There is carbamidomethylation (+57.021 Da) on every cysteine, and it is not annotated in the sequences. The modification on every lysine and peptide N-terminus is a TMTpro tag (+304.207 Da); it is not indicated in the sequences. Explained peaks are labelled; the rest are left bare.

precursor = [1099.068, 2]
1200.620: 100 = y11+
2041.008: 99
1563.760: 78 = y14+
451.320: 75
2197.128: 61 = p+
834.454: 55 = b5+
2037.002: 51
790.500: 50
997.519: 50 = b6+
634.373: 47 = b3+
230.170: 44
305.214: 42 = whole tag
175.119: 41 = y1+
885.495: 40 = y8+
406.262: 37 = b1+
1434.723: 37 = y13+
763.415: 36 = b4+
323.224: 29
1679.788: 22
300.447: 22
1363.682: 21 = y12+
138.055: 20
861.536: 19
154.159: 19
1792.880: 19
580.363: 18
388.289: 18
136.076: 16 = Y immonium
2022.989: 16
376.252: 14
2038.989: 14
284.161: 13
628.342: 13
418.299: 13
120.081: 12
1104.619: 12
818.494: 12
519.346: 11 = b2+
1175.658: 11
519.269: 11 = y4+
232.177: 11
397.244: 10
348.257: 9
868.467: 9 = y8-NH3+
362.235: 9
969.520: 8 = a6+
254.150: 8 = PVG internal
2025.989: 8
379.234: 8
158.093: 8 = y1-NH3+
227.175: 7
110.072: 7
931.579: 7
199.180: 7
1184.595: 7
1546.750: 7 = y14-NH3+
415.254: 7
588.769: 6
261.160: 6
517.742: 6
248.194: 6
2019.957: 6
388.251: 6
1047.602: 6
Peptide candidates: {"TIDEAYPSMPVGITGWR": "99%"}
Calculated mass: 2196.1210 Da
Share of listed intensity explained: 48%
Source protein: Translation initiation factor IF-2, mitochondrial (MTIF2, P46199)
Taxon: Homo sapiens
Measured neutral mass: 2196.121 Da
Order not shown by the fragments: P7-M9, P10-I13, T14-W16

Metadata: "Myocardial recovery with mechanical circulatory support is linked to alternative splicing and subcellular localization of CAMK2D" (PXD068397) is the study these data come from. Sample source (organism): Homo sapiens. Heart tissue reduced/alkylated (TCEP, chloroacetamide), SP3 Lys-C/trypsin digestion, TiO2 then Fe-NTA phosphopeptide enrichment, TMTpro labelling, high-pH reversed-phase fractionation into 12 fractions, nanoLC C18 on Q Exactive HF-X, DDA top15 HCD. The proteins had been digested by trypsin. Instrument | Q Exactive HF-X. Multiply charged fragments may be listed at their singly charged m/z, since the data were charge-deconvoluted.